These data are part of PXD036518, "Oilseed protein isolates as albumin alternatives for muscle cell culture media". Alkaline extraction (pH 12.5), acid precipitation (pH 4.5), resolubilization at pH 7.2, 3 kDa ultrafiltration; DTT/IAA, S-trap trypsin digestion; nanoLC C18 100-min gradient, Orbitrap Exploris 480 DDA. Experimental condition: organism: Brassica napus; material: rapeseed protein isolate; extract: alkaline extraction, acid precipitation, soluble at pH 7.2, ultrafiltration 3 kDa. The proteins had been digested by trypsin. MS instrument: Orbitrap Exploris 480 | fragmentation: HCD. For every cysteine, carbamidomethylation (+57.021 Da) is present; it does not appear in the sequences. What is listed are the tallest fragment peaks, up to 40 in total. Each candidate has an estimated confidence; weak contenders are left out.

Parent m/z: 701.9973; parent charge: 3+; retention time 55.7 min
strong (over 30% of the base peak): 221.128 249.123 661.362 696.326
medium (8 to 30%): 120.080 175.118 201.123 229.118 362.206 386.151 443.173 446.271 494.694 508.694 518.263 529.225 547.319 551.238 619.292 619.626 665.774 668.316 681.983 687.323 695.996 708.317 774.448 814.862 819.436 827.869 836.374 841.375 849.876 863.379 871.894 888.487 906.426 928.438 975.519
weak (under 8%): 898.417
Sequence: TFLAGQDNMLSNINTVATR plus a calcium ion in place of two protons (+37.947 Da), site not determined
Certainty: 0.90
Other contenders: -
Precursor neutral mass: 2102.970 Da
Explained peaks:
- 175.118: y1 +R
- 446.271: y4 +VAT
- 547.319: y5 +T
- 661.362: y6 +N
- 774.448: y7 +I
- 888.487: y8 +N
- 975.519: y9 +S
- 836.374: y15(2+)
- 871.894: y16(2+) +A
- 928.438: y17(2+) +L
- 619.292: y17(3+)
- 668.316: y18(3+) +F
- 249.123: b2 +TF
- 362.206: b3 +L
- 863.379: y16-17(2+)
- 221.128: a2
- 695.996: p-18(3+)
- 696.326: p-17(3+)
- 201.123: internal LS
- 120.080: F immonium
- 619.626: y17(3+) M+1